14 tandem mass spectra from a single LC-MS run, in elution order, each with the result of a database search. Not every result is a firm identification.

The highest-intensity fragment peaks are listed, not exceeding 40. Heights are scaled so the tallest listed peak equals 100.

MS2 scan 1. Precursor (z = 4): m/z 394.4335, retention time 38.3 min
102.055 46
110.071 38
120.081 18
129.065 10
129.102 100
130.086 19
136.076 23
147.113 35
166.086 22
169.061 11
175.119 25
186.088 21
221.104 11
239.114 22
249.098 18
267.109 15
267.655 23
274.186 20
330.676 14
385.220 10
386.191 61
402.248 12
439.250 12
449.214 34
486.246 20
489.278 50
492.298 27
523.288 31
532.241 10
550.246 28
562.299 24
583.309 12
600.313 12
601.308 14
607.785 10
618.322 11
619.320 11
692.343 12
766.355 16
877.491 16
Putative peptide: PDGTPEPDFESQVR isolated at M+1
How sure: 90%
Other candidates: n/a
Modified residues: none | Calculated mass: 1572.7056 Da
Ion assignments: 102.06 [immonium E] | 120.08 [immonium F] | 175.12 [y1] | 274.19 [y2] | 385.22 [y3-NH3] | 402.25 [y3] | 489.28 [y4] | 600.31 [y5-H2O] | 618.32 [y5] | 619.32 [y5 isotope]

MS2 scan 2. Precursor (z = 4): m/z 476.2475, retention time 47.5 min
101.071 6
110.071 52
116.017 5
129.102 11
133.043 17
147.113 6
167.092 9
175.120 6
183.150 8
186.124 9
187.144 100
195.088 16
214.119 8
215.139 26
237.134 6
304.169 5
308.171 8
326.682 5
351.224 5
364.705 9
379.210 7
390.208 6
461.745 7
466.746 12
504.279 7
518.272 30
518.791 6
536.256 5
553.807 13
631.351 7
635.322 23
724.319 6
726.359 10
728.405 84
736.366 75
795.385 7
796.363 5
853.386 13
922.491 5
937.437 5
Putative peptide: VNVHGGAC[Carbamidomethyl]ALGHPIGASGAR isolated at M+1
How sure: 99%
Other candidates: n/a
Modified residues: carbamidomethylation on C8 | Calculated mass: 1899.9486 Da
Ion assignments: 110.07 [immonium H] | 133.04 [immonium C(cam)] | 167.09 [int HG-CO] | 175.12 [y1] | 186.12 [a2] | 195.09 [int HG] | 214.12 [b2] | 237.13 [int VH] | 308.17 [y10^3+] | 364.71 [y8^2+] | 379.21 [int ALGH] | 390.21 [y4] | 461.75 [y10^2+] | 518.27 [y6] | 553.81 [y12^2+] | 631.35 [y7] | 635.32 [b7] | 726.36 [y16^2+] | 728.41 [y8] | 922.49 [y10]

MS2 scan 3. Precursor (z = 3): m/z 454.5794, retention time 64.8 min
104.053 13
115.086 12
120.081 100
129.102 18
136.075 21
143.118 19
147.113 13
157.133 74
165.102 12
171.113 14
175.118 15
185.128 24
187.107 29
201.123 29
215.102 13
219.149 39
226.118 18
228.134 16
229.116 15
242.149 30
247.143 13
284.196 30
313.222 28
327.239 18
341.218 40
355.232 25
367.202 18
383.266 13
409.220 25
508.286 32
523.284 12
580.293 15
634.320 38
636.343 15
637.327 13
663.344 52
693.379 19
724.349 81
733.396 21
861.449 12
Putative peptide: VEATVGAPQVAYR isolated at M+1
How sure: 99%
Other candidates: n/a
Modified residues: none | Calculated mass: 1359.7147 Da
Ion assignments: 136.08 [immonium Y] | 175.12 [y1] | 201.12 [a2] | 229.12 [b2] | 367.20 [y6^2+] | 409.22 [y3] | 508.29 [y4] | 636.34 [y5] | 733.40 [y6] | 861.45 [y8]

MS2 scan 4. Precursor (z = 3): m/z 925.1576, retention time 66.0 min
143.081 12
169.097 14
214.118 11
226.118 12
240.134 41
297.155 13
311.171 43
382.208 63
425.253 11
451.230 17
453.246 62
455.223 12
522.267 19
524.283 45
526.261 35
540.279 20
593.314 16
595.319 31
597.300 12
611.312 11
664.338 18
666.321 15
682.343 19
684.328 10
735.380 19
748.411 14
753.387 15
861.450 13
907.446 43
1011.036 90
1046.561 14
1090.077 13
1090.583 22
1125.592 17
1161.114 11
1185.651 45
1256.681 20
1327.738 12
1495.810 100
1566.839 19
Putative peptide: AAAPAAAASAPQASAAPAAAPK[Carbamidomethyl]GASEEAVLK
How sure: 30%
Other candidates: n/a
Ion assignments: 143.08 [b2] | 169.10 [int AP] | 214.12 [b3] | 226.12 [int PQ] | 240.13 [int AAP] | 297.16 [int APQ] | 311.17 [b4] | 382.21 [b5] | 425.25 [a6] | 453.25 [b6] | 455.22 [int PQASA] | 524.28 [b7] | 526.26 [int PQASAA] | 595.32 [b8] | 664.34 [b9-H2O] | 682.34 [b9] | 735.38 [b10-H2O] | 748.41 [y15^2+] | 753.39 [b10] | 1011.04 [y21^2+] | 1046.56 [y22^2+] | 1090.08 [y23^2+] | 1090.58 [y23^2+ isotope] | 1125.59 [y24^2+] | 1161.11 [y25^2+] | 1185.65 [y11] | 1256.68 [y12] | 1495.81 [y15] | 1566.84 [y16]

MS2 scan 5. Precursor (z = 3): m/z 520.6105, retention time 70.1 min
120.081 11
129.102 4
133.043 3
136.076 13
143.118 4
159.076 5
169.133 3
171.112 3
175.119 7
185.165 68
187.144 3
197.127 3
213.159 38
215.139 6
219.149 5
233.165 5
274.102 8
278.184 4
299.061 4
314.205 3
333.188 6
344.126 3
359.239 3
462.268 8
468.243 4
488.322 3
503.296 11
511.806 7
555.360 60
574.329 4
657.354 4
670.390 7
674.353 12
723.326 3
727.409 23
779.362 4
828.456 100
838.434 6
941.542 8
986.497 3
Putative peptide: KFVIGGPDGDAGLTGR
How sure: 80%
Other candidates: n/a
Ion assignments: 120.08 [immonium F] | 175.12 [y1] | 333.19 [y3] | 488.32 [b4] | 503.30 [y5] | 574.33 [y6] | 986.50 [b10]

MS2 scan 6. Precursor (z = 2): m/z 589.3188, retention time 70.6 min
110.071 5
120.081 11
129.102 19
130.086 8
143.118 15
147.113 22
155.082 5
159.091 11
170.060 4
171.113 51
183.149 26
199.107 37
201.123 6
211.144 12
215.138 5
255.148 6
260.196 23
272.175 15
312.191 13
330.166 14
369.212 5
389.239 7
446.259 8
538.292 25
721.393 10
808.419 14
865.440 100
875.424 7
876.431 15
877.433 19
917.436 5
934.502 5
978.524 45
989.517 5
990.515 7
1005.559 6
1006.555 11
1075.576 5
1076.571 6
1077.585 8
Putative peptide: TPIGSFQGELK isolated at M+1
How sure: 99%
Other candidates: n/a
Modified residues: none | Calculated mass: 1175.6186 Da
Ion assignments: 120.08 [immonium F] | 129.10 [y1-H2O] | 130.09 [y1-NH3] | 147.11 [y1] | 171.11 [a2] | 183.15 [int PI-CO] | 199.11 [b2] | 211.14 [int PI] | 260.20 [y2] | 312.19 [b3] | 369.21 [b4] | 389.24 [y3] | 446.26 [y4] | 538.29 [y10^2+] | 721.39 [y6] | 808.42 [y7] | 865.44 [y8] | 917.44 [b9] | 978.52 [y9] | 1075.58 [y10] | 1076.57 [y10 isotope]

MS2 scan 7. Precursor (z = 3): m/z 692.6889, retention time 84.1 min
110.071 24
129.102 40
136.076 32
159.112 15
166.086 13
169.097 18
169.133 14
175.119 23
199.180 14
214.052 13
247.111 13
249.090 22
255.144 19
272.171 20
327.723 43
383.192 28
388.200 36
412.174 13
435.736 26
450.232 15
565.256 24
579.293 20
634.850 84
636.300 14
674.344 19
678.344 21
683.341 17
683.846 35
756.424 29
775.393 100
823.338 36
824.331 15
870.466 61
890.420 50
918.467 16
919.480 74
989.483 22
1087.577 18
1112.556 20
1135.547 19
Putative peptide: SIAEK[Carbamidomethyl]GIYPAVDPLDSTSR
How sure: 70%
Other candidates: n/a
Ion assignments: 136.08 [immonium Y] | 169.10 [int PA] | 175.12 [y1] | 383.19 [b4-H2O] | 388.20 [y7^2+] | 450.23 [y4] | 565.26 [y5] | 579.29 [y11^2+] | 678.34 [y6] | 756.42 [b7] | 775.39 [y7] | 890.42 [y8] | 919.48 [b8] | 989.48 [y9] | 1087.58 [b10]

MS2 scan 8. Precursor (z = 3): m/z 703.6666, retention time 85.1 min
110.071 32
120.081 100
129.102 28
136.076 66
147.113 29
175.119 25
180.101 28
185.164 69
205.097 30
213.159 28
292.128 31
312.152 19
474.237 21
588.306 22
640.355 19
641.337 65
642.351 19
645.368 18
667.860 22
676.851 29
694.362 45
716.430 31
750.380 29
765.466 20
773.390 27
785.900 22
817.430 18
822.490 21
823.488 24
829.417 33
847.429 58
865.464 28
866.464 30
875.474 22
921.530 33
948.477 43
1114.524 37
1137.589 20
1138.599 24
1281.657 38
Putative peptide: FGSC[Carbamidomethyl]SAFAPISHPSVSGWSK
How sure: 90%
Other candidates: n/a
Modified residues: carbamidomethylation on C4 | Calculated mass: 2107.9786 Da | Mass error: -0.3 ppm
Ion assignments: 110.07 [immonium H] | 120.08 [immonium F] | 129.10 [y1-H2O] | 147.11 [y1] | 205.10 [b2] | 292.13 [b3] | 641.34 [y12^2+] | 676.85 [y13^2+] | 750.38 [y7] | 785.90 [y15^2+] | 829.42 [y16^2+] | 847.43 [y8] | 1281.66 [y12]

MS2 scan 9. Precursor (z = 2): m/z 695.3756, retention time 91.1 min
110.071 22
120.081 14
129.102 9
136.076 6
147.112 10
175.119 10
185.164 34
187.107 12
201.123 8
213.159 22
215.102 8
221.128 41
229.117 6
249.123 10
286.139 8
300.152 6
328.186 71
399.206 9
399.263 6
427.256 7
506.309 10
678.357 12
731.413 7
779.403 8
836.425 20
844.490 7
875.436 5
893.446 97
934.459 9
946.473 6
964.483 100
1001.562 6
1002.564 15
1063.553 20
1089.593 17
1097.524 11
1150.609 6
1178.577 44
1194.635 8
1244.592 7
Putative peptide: ADLSGTIQN[Deamidated]DILK isolated at M+1
How sure: 30%
Other candidates: ADLSGTIQNDILK isolated at M+2 - 10%; ADLSGTIQ[Deamidated]NDILK isolated at M+1 - 10%
Ion assignments for the leading candidate: 129.10 [y1-H2O] | 147.11 [y1] | 300.15 [b3] | 731.41 [y6] | 844.49 [y7] | 1002.56 [y9] | 1089.59 [y10]

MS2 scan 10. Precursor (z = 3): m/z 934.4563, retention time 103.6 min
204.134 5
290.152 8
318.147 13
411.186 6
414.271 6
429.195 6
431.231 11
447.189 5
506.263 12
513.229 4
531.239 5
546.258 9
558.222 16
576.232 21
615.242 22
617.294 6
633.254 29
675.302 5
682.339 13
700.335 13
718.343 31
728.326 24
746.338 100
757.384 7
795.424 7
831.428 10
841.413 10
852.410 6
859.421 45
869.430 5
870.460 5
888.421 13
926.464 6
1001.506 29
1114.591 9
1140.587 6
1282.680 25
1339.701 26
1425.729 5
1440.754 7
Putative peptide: SMAERPIIFAM[Oxidation]AN[Deamidated]PDPEITPEEVAR
How sure: 20%
Other candidates: SMAERPIIFAM[Oxidation]ANPDPEITPEEVAR isolated at M+1 - 15%; SM[Oxidation]AERPIIFAMANPDPEITPEEVAR isolated at M+1 - 10%
Ion assignments for the leading candidate: 682.34 [y6-H2O] | 1140.59 [y10]

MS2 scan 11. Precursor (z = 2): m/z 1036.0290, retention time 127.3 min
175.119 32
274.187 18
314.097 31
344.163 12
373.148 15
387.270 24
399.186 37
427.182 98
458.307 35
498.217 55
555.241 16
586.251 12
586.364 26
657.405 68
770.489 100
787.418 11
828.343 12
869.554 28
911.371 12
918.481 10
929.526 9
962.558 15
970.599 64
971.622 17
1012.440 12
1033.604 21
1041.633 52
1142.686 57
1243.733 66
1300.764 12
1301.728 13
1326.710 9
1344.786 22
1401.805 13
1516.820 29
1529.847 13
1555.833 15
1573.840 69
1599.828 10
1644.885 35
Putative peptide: TN[Ammonia-loss]DIAGDGTTTATVLAQAIVR
How sure: 20%
Other candidates: TN[Ammonia-loss]DLAGDGTTTATVLAQAIVR - 20%
Ion assignments for the leading candidate: 175.12 [y1] | 274.19 [y2] | 314.10 [b3] | 387.27 [y3] | 399.19 [a4] | 427.18 [b4] | 458.31 [y4] | 498.22 [b5] | 555.24 [b6] | 586.36 [y5] | 657.41 [y6] | 770.49 [y7] | 787.42 [y16^2+] | 828.34 [b9] | 869.55 [y8] | 911.37 [b10-H2O] | 970.60 [y9] | 1041.63 [y10] | 1142.69 [y11] | 1243.73 [y12] | 1344.79 [y13] | 1401.81 [y14] | 1516.82 [y15] | 1555.83 [y16-H2O] | 1573.84 [y16] | 1644.89 [y17]

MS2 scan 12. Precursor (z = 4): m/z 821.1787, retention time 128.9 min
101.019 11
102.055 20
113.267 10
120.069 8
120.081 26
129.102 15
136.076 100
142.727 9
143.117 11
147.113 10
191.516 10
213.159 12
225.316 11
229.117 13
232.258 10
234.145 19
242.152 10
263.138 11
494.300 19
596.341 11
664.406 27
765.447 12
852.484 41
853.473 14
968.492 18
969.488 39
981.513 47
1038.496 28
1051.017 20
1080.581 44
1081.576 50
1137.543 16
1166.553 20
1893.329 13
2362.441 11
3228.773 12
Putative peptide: ITAERNPADLKWDAVGAEYVVESTGLFLSK isolated at M+2
How sure: 90%
Other candidates: n/a
Modified residues: none | Calculated mass: 3278.6823 Da
Ion assignments: 102.06 [immonium E] | 120.08 [immonium F] | 129.10 [y1-H2O] | 136.08 [immonium Y] | 147.11 [y1] | 229.12 [int DL] | 234.15 [y2] | 263.14 [int YV] | 494.30 [y4] | 664.41 [y6] | 765.45 [y7] | 852.48 [y8] | 968.49 [b9] | 969.49 [b18^2+] | 981.51 [y9] | 1051.02 [b19^2+] | 1080.58 [y10] | 1081.58 [b10]

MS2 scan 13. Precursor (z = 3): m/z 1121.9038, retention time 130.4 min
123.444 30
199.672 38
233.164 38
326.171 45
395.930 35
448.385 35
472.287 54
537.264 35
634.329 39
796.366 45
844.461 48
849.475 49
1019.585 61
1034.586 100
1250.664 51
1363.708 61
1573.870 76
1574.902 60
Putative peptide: EGYVM[Oxidation]SIPDNLPLDASAPLLC[Carbamidomethyl]AGITLYSPLR isolated at M+1
How sure: 50%
Other candidates: EGYVM[Oxidation]SIPDN[Deamidated]LPLDASAPLLC[Carbamidomethyl]AGITLYSPLR - 10%
Ion assignments for the leading candidate: 326.17 [int IPD] | 472.29 [y4] | 537.26 [int PDNLP] | 796.37 [b7] | 849.48 [y7] | 1019.59 [y9] | 1250.66 [y11] | 1573.87 [y14]

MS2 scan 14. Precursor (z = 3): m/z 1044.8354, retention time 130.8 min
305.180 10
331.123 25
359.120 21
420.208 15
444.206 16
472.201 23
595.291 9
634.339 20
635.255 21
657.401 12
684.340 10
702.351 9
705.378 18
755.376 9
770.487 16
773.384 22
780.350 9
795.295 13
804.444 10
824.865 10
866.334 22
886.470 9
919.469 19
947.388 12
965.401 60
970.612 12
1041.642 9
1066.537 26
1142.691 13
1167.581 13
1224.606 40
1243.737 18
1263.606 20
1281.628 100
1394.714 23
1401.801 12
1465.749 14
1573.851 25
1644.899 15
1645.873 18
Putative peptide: DGADLYC[Carbamidomethyl]AVPISMTTAALGGTFDVATLDGTK isolated at M+1
How sure: 99%
Other candidates: n/a
Modified residues: carbamidomethylation on C7 | Calculated mass: 3130.4839 Da
Ion assignments: 305.18 [y3] | 331.12 [a4] | 359.12 [b4] | 420.21 [y4] | 444.21 [a5] | 472.20 [b5] | 634.34 [y6] | 705.38 [y7] | 795.30 [b7] | 804.44 [y8] | 866.33 [b8] | 919.47 [y9] | 947.39 [b9-H2O] | 965.40 [b9] | 1066.54 [y10] | 1167.58 [y11] | 1224.61 [y12] | 1263.61 [y13-H2O] | 1281.63 [y13] | 1394.71 [y14] | 1465.75 [y15]

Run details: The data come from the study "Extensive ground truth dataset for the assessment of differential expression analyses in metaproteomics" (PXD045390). For digestion, trypsin was used. Fragmentation: HCD; instrument: Orbitrap Exploris 480.